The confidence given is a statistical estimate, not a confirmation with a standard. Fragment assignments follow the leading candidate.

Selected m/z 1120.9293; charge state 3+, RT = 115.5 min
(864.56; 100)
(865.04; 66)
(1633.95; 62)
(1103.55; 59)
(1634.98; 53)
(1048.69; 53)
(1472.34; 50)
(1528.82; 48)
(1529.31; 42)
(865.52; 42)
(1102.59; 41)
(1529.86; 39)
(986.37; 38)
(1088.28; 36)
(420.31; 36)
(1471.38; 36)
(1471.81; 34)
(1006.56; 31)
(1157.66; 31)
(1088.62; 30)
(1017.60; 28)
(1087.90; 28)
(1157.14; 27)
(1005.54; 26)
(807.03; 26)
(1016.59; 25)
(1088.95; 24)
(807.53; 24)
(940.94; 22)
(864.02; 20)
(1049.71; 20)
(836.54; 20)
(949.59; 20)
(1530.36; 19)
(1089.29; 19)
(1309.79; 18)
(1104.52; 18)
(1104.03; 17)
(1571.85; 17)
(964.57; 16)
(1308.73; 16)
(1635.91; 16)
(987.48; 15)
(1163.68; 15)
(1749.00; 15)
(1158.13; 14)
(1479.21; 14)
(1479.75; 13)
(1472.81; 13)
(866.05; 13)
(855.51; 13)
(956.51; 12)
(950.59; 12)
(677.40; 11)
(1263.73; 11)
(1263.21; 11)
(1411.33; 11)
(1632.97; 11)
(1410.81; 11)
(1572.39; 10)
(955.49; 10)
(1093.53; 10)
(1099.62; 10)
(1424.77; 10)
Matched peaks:
  836.54 y5
  949.59 y6 +L
  1048.69 y7 +V
  1163.68 y8 +N(deam)
  1633.95 y13
  1749.00 y14 +D
  1471.38 y22++
  420.31 b1 +(itraq8)-N(deam)
  807.03 b9++
  864.56 b10++ +D
  1099.62 b15++
  1157.14 b16++ +N(deam)
  1263.21 b18++ +VL
  956.51 b12++ or y21-H2O+++
  950.59 y6 M+1
  1049.71 y7 M+1
  1634.98 y13 M+1
Best match: (itraq8)-N(deam)GFIQSLK(itraq8)DDPSQSAN(deam)VLGEAQK(itraq8) [0.60]; alternatively (itraq8)-NGFIQ(deam)SLK(itraq8)DDPSQSAN(deam)VLGEAQK(itraq8) [0.20]
Too few site-determining ions to place the modification firmly.

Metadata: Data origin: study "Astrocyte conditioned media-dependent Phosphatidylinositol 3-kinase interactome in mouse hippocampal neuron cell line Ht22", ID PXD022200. The sample originates from Mus musculus. Experimental condition: strain: Ht22; material: cells; extract: PI3K p85 immunoprecipitate; mixed channels: astrocyte conditioned media x3, cell-free media x3, blocking-peptide negative control. The proteins had been digested by trypsin. The mass spectrometer used was Orbitrap Fusion, with CID as the fragmentation method. Fragment m/z values are accurate only to about 0.5.